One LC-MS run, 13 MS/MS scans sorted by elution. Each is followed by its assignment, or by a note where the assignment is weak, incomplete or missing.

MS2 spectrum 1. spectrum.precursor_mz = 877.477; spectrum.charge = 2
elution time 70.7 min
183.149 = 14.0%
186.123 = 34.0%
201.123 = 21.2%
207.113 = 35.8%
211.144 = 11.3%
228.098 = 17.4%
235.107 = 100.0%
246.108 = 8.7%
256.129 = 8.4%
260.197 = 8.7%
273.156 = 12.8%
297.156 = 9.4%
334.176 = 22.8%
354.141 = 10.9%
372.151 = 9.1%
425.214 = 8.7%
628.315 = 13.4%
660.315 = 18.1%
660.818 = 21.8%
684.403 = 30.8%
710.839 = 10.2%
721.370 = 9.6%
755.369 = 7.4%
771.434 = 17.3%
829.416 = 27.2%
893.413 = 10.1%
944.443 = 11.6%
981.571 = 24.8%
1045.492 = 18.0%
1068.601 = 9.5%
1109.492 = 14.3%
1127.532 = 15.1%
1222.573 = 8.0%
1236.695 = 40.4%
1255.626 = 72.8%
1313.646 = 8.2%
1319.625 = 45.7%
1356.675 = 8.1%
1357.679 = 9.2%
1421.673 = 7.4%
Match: SSASGKPASPLSPAQQLK (strong)
Fragment annotation:
  228.098 b3-H2O
  246.108 b3
  256.129 internal-PAS
  260.197 y2
  273.156 internal-SGK
  297.156 internal-PAQ
  372.151 b5-H2O
  425.214 internal-PAQQ
  684.403 y6
  755.369 b9-H2O
  771.434 y7
  981.571 y9
  1068.601 y10
  1236.695 y12
Probable co-eluting peptide: YAVTPLTDGDRPM(+15.99)SSK (2+), giving b2 235.107, b3 334.176, y6 721.370, y8 893.413, y10 1109.492, y11 1222.573, y12 1319.625

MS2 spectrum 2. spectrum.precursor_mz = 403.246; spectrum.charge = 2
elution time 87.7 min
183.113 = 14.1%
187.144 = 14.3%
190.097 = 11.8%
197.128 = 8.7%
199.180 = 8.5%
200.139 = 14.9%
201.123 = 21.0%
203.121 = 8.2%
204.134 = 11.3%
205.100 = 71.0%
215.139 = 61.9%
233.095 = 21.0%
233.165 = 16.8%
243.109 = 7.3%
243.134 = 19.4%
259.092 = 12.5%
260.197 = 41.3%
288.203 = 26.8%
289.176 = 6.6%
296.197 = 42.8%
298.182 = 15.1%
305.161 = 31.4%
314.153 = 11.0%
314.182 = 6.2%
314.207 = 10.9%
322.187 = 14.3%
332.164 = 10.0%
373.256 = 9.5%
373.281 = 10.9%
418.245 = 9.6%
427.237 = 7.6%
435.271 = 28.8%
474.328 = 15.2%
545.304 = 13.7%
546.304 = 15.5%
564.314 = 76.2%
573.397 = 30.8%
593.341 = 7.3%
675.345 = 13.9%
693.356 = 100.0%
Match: TMVTIIK (very strong)
Fragment annotation:
  205.100 a2
  233.095 b2
  260.197 y2
  296.197 internal-VTI-H2O
  314.153 b3-H2O
  314.207 internal-VTI
  332.164 b3
  373.281 y3
  474.328 y4
  573.397 y5

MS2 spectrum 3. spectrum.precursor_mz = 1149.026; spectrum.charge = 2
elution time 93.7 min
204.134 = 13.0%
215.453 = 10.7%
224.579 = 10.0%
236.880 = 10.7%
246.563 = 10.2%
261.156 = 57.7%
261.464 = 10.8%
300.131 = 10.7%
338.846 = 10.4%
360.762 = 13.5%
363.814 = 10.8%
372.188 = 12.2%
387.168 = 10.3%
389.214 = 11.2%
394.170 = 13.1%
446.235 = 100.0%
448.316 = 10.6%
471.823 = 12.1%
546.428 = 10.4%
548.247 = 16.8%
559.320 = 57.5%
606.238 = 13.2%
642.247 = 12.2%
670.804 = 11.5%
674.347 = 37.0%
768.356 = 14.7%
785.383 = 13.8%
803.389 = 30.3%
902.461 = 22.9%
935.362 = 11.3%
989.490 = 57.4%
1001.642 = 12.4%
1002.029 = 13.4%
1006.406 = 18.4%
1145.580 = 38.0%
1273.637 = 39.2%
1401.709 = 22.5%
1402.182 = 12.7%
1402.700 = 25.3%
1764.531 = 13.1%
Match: AGYGSGMGGGTGAGAGVSVEDIGQGGK (strong)
Fragment annotation:
  204.134 y2
  261.156 y3
  300.131 internal-GQGG
  372.188 y4-NH3
  389.214 y4
  446.235 y5
  559.320 y6
  606.238 b7-H2O
  674.347 y7
  785.383 y8-H2O
  803.389 y8
  902.461 y9
  935.362 b12-H2O
  989.490 y10
  1006.406 b13-H2O
  1145.580 y12
  1273.637 y14
  1401.709 y16

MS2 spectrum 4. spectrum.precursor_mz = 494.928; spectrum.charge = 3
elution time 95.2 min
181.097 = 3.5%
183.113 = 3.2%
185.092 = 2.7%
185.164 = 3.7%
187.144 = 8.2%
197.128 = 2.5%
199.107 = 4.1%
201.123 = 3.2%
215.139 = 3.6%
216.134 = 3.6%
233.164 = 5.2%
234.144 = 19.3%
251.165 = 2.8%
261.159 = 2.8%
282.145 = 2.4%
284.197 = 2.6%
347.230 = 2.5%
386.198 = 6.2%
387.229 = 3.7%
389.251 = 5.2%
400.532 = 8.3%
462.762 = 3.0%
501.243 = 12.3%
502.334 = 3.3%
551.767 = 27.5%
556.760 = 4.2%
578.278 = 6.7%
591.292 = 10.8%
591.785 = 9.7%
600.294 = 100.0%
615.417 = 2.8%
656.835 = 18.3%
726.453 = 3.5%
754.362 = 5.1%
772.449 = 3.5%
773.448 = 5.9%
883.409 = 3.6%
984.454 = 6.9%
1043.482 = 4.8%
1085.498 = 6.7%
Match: GLLPTTEYYNRR (strong)
Fragment annotation:
  181.097 internal-PT-H2O
  199.107 internal-PT
  284.197 b3
  386.198 y5²⁺
  400.532 y9³⁺
  501.243 y7²⁺
  551.767 y8²⁺
  591.785 y9-NH3²⁺
  600.294 y9²⁺
  656.835 y10²⁺
  754.362 y5-NH3
  883.409 y6-NH3
  984.454 y7-NH3
  1085.498 y8-NH3

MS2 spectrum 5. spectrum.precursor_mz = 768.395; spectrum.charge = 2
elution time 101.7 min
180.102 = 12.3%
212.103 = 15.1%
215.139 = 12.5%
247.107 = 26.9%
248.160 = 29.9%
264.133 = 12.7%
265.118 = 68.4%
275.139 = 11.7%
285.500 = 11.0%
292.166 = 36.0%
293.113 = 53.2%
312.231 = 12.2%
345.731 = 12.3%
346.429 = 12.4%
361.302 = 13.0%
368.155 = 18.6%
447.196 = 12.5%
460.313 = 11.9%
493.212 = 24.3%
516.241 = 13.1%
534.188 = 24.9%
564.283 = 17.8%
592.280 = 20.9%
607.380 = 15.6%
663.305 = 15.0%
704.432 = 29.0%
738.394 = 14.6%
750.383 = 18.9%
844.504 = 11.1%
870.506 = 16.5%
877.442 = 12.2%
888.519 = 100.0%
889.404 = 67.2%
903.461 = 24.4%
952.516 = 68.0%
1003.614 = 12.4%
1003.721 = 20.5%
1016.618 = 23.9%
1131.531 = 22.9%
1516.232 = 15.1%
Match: EYYKPTM(+15.99)FVLTK (strong)
Fragment annotation:
  248.160 y2
  265.118 a2
  293.113 b2
  460.313 y4
  493.212 internal-PTM(+15.99)F
  592.280 internal-PTM(+15.99)FV
  607.380 y5
  888.519 y8-CH4SO
  952.516 y8
  1016.618 y9-CH4SO

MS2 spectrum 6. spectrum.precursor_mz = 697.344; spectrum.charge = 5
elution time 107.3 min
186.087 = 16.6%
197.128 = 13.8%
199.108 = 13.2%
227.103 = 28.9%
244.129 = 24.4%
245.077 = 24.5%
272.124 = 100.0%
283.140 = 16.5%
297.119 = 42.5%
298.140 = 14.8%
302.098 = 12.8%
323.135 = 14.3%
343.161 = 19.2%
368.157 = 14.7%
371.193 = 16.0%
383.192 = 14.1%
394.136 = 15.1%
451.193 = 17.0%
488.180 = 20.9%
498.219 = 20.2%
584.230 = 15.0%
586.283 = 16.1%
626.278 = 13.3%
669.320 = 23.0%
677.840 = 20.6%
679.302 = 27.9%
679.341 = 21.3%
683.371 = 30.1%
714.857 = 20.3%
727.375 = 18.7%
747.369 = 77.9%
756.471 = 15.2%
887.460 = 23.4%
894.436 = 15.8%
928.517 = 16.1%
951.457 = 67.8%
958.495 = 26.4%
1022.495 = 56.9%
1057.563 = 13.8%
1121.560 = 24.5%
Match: AAIKELQEHGYNVPDYPEAPSNDEEKAIQAR (weak)
Fragment annotation:
  669.320 b12-NH3²⁺
  677.840 b12²⁺
  679.341 y12²⁺
  714.857 y13²⁺
  727.375 b13²⁺
Probable co-eluting peptide: DGVVAGFPM(+15.99)QDIK (2+), giving b3 272.124, b4 371.193, y6 747.369, y7 894.436, y8 951.457, y9 1022.495, y10 1121.560

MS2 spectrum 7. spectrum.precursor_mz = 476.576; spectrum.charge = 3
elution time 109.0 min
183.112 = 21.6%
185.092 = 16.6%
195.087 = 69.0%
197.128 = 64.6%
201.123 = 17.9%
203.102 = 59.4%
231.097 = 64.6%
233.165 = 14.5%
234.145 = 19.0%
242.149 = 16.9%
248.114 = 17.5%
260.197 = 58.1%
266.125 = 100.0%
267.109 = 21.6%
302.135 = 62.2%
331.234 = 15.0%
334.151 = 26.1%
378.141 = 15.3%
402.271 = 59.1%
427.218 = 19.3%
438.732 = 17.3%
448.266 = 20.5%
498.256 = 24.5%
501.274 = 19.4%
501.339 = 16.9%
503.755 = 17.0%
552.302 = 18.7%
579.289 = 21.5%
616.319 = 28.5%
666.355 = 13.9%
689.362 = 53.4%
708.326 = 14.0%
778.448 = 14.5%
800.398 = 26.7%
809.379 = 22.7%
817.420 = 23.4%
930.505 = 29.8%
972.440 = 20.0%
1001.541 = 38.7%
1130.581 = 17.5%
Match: DGSDFKNYVAALK (strong)
Fragment annotation:
  260.197 y2
  331.234 y3
  402.271 y4
  501.339 y5
  778.448 y7

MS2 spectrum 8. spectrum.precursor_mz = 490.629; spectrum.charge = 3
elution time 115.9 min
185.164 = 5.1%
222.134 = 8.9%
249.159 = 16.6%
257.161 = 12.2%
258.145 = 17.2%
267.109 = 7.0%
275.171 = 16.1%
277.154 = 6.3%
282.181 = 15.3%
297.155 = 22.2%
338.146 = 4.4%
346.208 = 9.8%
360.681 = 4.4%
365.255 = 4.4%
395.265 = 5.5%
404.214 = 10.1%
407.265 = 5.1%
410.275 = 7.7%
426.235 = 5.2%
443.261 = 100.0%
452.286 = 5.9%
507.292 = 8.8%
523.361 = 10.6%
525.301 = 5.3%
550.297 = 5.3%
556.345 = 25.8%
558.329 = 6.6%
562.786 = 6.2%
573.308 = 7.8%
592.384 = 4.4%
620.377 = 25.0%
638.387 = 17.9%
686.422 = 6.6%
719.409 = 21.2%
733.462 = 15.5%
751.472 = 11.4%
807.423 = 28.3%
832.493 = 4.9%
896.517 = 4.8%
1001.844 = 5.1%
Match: EVKPALLYLPAQK (very strong)
Fragment annotation:
  222.134 y4²⁺
  249.159 internal-LY-CO
  257.161 y2-H2O
  258.145 y2-NH3
  275.171 y2
  277.154 internal-LY
  282.181 internal-PAL
  297.155 internal-PAQ
  346.208 y3
  395.265 internal-PALL
  410.275 internal-KPAL
  426.235 y4-NH3
  443.261 y4
  507.292 b5-H2O
  525.301 b5
  556.345 y5
  558.329 internal-PALLY
  620.377 b6-H2O
  638.387 b6
  719.409 y6
  733.462 b7-H2O
  751.472 b7
  832.493 y7
  896.517 b8-H2O

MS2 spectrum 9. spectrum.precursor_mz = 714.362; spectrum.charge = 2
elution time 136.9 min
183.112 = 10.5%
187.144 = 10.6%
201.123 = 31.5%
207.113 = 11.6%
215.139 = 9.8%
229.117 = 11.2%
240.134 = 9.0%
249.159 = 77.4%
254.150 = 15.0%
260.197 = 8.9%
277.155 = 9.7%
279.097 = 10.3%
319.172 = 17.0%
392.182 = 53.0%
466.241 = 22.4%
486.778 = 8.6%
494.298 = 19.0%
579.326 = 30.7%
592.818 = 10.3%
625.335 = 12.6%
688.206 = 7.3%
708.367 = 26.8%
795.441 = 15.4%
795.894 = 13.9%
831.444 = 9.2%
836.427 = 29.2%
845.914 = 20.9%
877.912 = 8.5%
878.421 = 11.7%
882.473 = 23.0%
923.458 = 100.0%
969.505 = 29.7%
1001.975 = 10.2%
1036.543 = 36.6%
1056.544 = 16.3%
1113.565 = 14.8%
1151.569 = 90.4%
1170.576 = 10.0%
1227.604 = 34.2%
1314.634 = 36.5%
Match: LSGGGSSSGLMSFLK (very strong)
Fragment annotation:
  183.112 b2-H2O
  201.123 b2
  240.134 b3-H2O
  260.197 y2
  494.298 y4
  625.335 y5
  795.441 y7
  882.473 y8
  969.505 y9
  1056.544 y10
  1113.565 y11
  1170.576 y12
  1227.604 y13
  1314.634 y14

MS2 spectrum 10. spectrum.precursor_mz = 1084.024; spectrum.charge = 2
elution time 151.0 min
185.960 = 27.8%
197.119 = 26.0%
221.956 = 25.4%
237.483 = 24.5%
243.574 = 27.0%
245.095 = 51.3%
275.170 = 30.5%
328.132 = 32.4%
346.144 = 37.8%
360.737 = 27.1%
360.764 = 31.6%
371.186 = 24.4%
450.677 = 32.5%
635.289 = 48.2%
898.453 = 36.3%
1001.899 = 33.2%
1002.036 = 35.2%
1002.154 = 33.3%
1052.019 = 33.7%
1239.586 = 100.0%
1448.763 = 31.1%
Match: (-17.03)-QPVPM(+15.99)TFKPEITFDDFQK (weak)
Fragment annotation:
  275.170 y2
  328.132 internal-PM(+15.99)T-H2O
  346.144 internal-PM(+15.99)T
  635.289 b6-H2O
  1052.019 p-CH4SO²⁺
  1239.586 y10

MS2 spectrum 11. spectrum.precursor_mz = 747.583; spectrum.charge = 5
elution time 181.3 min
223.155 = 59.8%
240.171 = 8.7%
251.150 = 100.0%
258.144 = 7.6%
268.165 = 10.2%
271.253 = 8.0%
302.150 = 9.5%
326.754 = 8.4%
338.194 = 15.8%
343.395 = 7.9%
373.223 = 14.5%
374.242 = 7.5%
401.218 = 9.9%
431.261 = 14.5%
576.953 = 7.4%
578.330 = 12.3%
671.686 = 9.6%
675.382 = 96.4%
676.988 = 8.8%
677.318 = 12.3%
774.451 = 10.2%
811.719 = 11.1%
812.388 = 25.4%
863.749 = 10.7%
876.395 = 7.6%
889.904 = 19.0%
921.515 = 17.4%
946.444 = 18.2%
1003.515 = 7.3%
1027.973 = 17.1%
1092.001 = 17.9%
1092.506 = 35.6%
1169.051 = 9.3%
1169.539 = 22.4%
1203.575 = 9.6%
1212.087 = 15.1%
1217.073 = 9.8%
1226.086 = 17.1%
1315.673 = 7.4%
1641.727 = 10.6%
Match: HLPADWEITVIDRDDDHIYQPGLLFVPFGVQK (strong)
Fragment annotation:
  223.155 a2
  251.150 b2
  258.144 y2-NH3
  268.165 internal-PGL
  302.150 internal-PFG
  338.194 y6²⁺
  374.242 y3
  401.218 internal-VPFG
  431.261 y4
  578.330 y5
  675.382 y6
  676.988 b17³⁺
  677.318 b17³⁺+i
  774.451 y7
  811.719 b20³⁺
  921.515 y8
  946.444 b16²⁺
  1217.073 b20²⁺

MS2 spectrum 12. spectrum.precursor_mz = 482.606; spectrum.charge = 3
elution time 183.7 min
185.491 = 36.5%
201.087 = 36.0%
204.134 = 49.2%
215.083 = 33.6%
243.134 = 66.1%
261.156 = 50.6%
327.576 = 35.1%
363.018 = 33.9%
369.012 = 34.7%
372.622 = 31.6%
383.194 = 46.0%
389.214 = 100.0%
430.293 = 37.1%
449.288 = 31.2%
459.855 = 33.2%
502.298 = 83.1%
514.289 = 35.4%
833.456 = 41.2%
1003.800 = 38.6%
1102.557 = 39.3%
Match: SALELVMTVIGAGGK (strong)
Fragment annotation:
  204.134 y2
  243.134 internal-LE
  261.156 y3
  383.194 b4-H2O
  389.214 y5
  502.298 y6
  514.289 b5
  833.456 y9

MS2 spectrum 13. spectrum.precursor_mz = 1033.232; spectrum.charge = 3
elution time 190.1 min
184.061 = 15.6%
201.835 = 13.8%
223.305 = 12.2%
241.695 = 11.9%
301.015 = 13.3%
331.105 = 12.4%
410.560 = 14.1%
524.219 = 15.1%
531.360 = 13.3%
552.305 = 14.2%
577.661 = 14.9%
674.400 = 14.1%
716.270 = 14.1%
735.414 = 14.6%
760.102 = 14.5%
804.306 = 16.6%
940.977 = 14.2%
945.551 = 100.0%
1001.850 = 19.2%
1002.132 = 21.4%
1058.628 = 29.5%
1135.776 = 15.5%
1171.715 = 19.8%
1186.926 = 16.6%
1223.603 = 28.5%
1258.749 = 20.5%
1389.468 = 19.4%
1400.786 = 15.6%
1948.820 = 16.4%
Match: STIIYTKTDEAPALATYSLLPIIQAFTR (weak)
Fragment annotation:
  735.414 y6
  945.551 y8
  1058.628 y9
  1171.715 y10
  1223.603 b11
  1258.749 y11

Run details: Source organism: Chlorobaculum tepidum TLS. Sample conditions: material: whole cell lysate; time: 40 hours post incubation. Proteins were digested with trypsin. Ion dissociation was performed by HCD.